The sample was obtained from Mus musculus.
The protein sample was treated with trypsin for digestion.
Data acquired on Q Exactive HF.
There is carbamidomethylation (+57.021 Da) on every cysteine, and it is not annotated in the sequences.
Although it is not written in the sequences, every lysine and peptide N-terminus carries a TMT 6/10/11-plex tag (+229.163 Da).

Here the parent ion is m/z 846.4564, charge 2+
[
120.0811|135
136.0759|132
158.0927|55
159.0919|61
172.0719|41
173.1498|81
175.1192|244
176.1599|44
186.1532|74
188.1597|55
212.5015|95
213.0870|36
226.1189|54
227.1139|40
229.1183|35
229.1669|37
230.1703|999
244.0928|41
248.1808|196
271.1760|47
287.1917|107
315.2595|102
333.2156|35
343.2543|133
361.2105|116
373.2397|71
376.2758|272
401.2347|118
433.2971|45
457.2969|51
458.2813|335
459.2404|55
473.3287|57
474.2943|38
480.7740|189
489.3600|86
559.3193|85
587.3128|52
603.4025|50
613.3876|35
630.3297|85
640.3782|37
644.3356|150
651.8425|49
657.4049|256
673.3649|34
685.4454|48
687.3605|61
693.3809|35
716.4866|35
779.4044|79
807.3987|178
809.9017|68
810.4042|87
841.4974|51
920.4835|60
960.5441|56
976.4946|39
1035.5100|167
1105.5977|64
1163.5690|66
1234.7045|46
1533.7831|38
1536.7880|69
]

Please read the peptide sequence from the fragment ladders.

Given a precursor m/z of 846.4564 and a charge of 2+, the neutral mass equals 1690.898 Da.

From a start of water plus a proton (19.018), the y ions read from the C-terminal end:
y1 175.1192: +156.1014 = R
y 657.4049: +482.2857 = a gap of unknown composition
y 1105.5977: +448.1928 = a gap of unknown composition
From the end of the y ladder to the whole peptide (MH+): 586.31 = a gap of unknown composition

The b series is read from the N-terminus and starts from a proton (1.007):
b1 287.1917: +286.1844 = G with the terminal +229.16
b2 401.2347: +114.0430 = N
b3 587.3128: +186.0781 = W
b4 644.3356: +57.0228 = G
b5 807.3987: +163.0631 = Y
b6 920.4835: +113.0848 = L/I
b7 1035.5100: +115.0265 = D
b8 1163.5690: +128.0590 = Q

Given the precursor mass, the b ion at 1163.5690 and the y ion at 175.1192 break bonds that are 354.22 apart: a gap of unknown composition

Combined: GNWGYLDQ[354.22 Da]R. These steps give only the mass of each gap. Any L could be I.

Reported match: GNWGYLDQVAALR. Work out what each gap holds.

Gap 354.22 -> VAAL (354.227)
The peptide's calculated mass is 1690.899 Da.

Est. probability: 99%
Peak labels: Y immonium (136.0759), y1-NH3 (158.0927), W immonium (159.0919), y1 (175.1192), intact tag (230.1703), y2-NH3 (271.1760), b1 (287.1917), a2 (373.2397), b2 (401.2347), a3 (559.3193), b3 (587.3128), y6-NH3 (640.3782), b4 (644.3356), y6 (657.4049), a5 (779.4044), b5 (807.3987), b6 (920.4835), b7 (1035.5100), y10 (1105.5977), b8 (1163.5690)
Probably co-isolated: GAVVGIDLGTTNSCVAVMEGK [z=3] - y1 (376.2758), y2 (433.2971), b3 (457.2969), b5 (613.3876), y4 (693.3809), b7 (841.4974)